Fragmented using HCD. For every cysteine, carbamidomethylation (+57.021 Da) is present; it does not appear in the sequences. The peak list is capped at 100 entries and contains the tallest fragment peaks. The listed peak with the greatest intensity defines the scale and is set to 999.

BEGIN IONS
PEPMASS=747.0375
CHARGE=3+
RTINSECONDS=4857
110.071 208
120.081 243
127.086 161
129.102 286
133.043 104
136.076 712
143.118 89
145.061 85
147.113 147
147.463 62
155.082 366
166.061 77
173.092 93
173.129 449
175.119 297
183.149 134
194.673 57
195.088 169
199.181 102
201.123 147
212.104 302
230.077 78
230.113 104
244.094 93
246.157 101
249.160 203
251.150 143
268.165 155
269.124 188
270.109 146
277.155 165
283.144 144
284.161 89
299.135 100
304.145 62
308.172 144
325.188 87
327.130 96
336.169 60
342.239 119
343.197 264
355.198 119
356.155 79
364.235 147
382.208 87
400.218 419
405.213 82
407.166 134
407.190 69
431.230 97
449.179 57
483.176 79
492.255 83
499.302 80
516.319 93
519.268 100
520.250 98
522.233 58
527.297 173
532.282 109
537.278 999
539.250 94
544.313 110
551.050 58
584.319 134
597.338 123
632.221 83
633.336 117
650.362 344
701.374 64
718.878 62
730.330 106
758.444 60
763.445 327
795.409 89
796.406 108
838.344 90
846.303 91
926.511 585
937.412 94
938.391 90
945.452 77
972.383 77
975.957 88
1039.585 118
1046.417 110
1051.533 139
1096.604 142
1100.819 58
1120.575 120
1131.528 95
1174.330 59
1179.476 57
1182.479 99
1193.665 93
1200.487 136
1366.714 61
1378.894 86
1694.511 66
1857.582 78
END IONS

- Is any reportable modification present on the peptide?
  Yes, it bears deamidation on N10.

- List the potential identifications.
  1. SLGPNSCSAN(deam)GPGLYLIHGPNL 0.85
2. SLGPN(deam)SCSANGPGLYLIHGPNL 0.10
The site of the modification is ambiguous.

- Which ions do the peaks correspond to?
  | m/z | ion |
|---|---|
| 343.20 | y(3) |
| 400.22 | y(4) |
| 537.28 | y(5) |
| 650.36 | y(6) |
| 763.45 | y(7) |
| 926.51 | y(8) |
| 1039.59 | y(9) |
| 1096.60 | y(10) |
| 1193.67 | y(11) |
| 597.34 | y(11)²⁺ |
| 718.88 | y(14)²⁺ |
| 201.12 | b(2) |
| 355.20 | b(4) |
| 1046.42 | b(11) |
| 1200.49 | b(13) |
| 325.19 | y(3)-H2O |
| 382.21 | y(4)-H2O |
| 520.25 | y(5)-NH3 |
| 633.34 | y(6)-NH3 |
| 539.25 | b(6)-NH3 |
| 972.38 | b(10)-NH3 |
| 1182.48 | b(13)-H2O |
| 173.13 | a(2) |
| 127.09 | internal GP-CO |
| 155.08 | internal GP |
| 195.09 | internal HG |
| 212.10 | internal PN |
| 244.09 | internal AN(deam)G |
| 249.16 | internal LY-CO |
| 251.15 | internal IH |
| 268.17 | internal LGP |
| 269.12 | internal GPN |
| 270.11 | internal N(deam)GP |
| 277.16 | internal LY |
| 299.14 | internal PNS |
| 308.17 | internal IHG |
| 327.13 | internal N(deam)GPG |
| 356.16 | internal GPNS |
| 364.24 | internal LIH |
| 431.23 | internal PGLY |
| 527.30 | internal YLIH |
| 544.31 | internal PGLYL |
| 110.07 | immonium H |
| 133.04 | immonium C(cam) |
| 136.08 | immonium Y |

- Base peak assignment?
  The m/z 537.278 peak is y(5), meaning the last 5 residues (HGPNL), charge 1+.

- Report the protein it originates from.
  Hemopexin (HPX, P02790), residues 412 to 433.